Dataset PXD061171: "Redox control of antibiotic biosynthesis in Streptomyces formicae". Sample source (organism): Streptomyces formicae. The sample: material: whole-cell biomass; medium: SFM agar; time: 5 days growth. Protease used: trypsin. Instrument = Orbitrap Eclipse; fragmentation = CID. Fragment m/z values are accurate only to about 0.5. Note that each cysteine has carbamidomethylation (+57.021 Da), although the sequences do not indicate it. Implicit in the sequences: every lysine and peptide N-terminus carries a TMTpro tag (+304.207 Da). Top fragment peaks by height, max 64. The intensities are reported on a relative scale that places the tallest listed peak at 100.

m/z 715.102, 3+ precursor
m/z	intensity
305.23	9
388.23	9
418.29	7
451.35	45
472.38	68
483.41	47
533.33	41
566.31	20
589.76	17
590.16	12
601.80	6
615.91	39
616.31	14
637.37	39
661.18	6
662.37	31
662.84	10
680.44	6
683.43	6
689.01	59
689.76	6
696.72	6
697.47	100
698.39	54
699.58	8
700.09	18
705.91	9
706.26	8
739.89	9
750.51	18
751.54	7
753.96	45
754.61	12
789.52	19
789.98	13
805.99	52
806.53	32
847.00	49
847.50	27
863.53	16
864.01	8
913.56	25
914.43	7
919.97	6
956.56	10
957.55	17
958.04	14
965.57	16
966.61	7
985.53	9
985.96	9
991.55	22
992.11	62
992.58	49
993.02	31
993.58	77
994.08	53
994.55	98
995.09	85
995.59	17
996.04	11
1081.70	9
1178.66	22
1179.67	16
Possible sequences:
* LDKPPAYLADK, probability 99%
Mods: only the fixed ones
Calculated monoisotopic mass: 2142.2870 Da
Matched intensity: 39%
Bond coverage: 9 of 10
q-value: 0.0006
From protein: Iron(III) dicitrate transport system, periplasmic iron-binding protein FecB (KY5_3421, A0A291Q9R6)
Organism: Streptomyces formicae
Neutral mass: 2142.284 Da
Specificity: one end was not made by the enzyme
Order not shown by the fragments: P5-A6
Assignments:
| m/z | ion |
|---|---|
| 418.29 | b1 |
| 451.35 | y1 |
| 483.41 | b3++ |
| 533.33 | b2 |
| 566.31 | y2 |
| 589.76 | y8++ |
| 615.91 | b6++ |
| 637.37 | y3 |
| 697.47 | b7++ |
| 750.51 | y4 |
| 751.54 | y4 isotope |
| 753.96 | b8++ |
| 789.52 | b9++ |
| 805.99 | y9++ |
| 847.00 | b10++ |
| 863.53 | y10++ |
| 913.56 | y5 |
| 914.43 | y5 isotope |
| 965.57 | b3 |
| 1081.70 | y7 |
| 1178.66 | y8 |
| 1179.67 | y8 isotope |